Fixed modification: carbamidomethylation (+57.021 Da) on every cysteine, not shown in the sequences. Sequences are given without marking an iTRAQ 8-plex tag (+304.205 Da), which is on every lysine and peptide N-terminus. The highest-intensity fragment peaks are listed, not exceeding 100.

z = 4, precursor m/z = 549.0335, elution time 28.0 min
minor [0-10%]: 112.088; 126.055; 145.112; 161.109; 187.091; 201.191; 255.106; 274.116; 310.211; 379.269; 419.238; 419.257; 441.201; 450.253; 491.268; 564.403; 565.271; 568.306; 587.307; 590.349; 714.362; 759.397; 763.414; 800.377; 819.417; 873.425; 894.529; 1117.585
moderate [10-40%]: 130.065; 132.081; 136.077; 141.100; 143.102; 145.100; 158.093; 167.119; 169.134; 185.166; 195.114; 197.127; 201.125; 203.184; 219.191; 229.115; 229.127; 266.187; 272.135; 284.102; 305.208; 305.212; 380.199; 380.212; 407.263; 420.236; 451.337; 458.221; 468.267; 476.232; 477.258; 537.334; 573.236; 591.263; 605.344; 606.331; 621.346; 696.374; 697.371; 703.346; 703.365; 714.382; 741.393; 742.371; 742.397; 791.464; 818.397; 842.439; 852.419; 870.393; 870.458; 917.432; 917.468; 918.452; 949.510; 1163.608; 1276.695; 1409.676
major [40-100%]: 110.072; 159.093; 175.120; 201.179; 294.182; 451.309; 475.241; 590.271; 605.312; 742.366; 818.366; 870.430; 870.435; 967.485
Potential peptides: {"N(deam)ANHQPPVLVDLDWNR": "secure, 98%"}
Modifications: deamidation on N1
Calculated monoisotopic mass: 2192.1281 Da
Precursor neutral mass: 2192.105 Da
Order not shown by the fragments: P7-V8, W14-N15
Labelled peaks: 175.120 -> y1, 475.241 -> y3, 590.271 -> y4, 703.346 -> y5, 818.366 -> y6, 917.432 -> y7, 420.236 -> b1, 491.268 -> b2, 605.312 -> b3, 742.371 -> b4, 870.435 -> b5, 967.485 -> b6, 1163.608 -> b8, 1276.695 -> b9, 158.093 -> y1-NH3, 272.135 -> y2-NH3, 458.221 -> y3-NH3, 573.236 -> y4-NH3, 800.377 -> y6-H2O, 587.307 -> b3-H2O, 852.419 -> b5-H2O, 714.382 -> a4, 842.439 -> a5, 310.211 -> int PVL, 407.263 -> int PPVL, 110.072 -> imm. H, 112.088 -> imm. R-NH3, 159.093 -> imm. W, 305.212 -> cleaved tag

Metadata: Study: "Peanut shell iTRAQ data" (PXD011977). The origin of the sample is Arachis hypogaea. Conditions of this sample: run type: fraction series; material: shell; extract: high-pH reversed-phase peptide fraction; itraq channels: mixed treatment conditions. Protease: trypsin. Spectra were acquired on TripleTOF 5600.